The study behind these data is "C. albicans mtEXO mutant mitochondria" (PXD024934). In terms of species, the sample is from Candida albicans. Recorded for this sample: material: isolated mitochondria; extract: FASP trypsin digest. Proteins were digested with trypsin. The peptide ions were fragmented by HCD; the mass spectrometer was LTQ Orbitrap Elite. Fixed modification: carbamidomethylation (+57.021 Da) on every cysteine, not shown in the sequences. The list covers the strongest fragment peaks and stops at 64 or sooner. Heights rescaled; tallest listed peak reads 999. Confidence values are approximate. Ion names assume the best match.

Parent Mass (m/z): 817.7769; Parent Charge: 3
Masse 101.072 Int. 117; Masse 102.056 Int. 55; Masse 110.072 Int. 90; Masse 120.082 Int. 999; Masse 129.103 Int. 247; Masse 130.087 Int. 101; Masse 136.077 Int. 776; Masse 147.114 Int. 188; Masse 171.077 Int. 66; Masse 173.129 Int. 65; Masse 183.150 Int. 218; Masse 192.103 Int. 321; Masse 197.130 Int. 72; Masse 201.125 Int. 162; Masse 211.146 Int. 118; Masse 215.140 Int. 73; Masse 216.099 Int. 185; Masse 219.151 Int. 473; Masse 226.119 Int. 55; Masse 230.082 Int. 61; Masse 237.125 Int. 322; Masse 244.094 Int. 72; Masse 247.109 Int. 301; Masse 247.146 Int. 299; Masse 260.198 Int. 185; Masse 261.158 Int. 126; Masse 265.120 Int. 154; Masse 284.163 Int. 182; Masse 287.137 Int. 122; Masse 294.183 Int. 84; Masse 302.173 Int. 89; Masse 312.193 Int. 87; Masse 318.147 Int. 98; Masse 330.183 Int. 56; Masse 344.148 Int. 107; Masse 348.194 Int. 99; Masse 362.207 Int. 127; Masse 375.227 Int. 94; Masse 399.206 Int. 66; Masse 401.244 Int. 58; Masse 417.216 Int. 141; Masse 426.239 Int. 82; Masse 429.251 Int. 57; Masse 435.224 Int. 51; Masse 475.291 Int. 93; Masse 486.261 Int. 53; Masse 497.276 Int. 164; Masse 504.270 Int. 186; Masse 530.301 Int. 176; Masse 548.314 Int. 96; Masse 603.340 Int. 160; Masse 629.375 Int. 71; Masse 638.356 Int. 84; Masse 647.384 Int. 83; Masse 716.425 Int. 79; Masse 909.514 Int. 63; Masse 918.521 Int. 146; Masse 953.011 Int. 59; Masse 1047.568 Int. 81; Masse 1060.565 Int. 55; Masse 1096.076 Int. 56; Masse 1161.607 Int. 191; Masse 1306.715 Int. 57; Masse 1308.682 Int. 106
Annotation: 120.082 Imm-F, 219.151 a2, 247.146 b2, 129.103 y1-H2O, 183.150 int(PI-CO), 1161.607 y10, 147.114 y1, 504.270 y4, 216.099 int(TN), 260.198 y2, 530.301 b5-H2O, 497.276 int(PITNA), 201.125 int(VT), 603.340 y5, 918.521 y8, 417.216 b4-H2O, 287.137 int(TNA), 211.146 int(PI), 344.148 int(VED), 1308.682 y11, 130.087 y1-NH3, 348.194 b3, 548.314 b5, 375.227 y3, 302.173 y5++, 312.193 int(PIT), 294.183 int(PIT-H2O), 647.384 b6, 426.239 int(PITN), 1047.568 y9, 716.425 y6, 215.140 int(IT), 244.094 int(NE), 197.130 int(VP), 629.375 b6-H2O, 173.129 int(VT-CO), 401.244 int(VTSI), 330.183 b3-H2O, 102.056 Imm-E, 486.261 y4-H2O, 435.224 b4
Potential peptides: {"FVTSIVPITNAFNETTLVEDLK": "99%"}
Mods: none; Theoretical neutral mass: 2450.2945 Da; Mass error: +5.9 ppm; Bond coverage: 15 of 21; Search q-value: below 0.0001; Protein match: Ist2p (IST2, A0A1D8PE41); Location: 123-144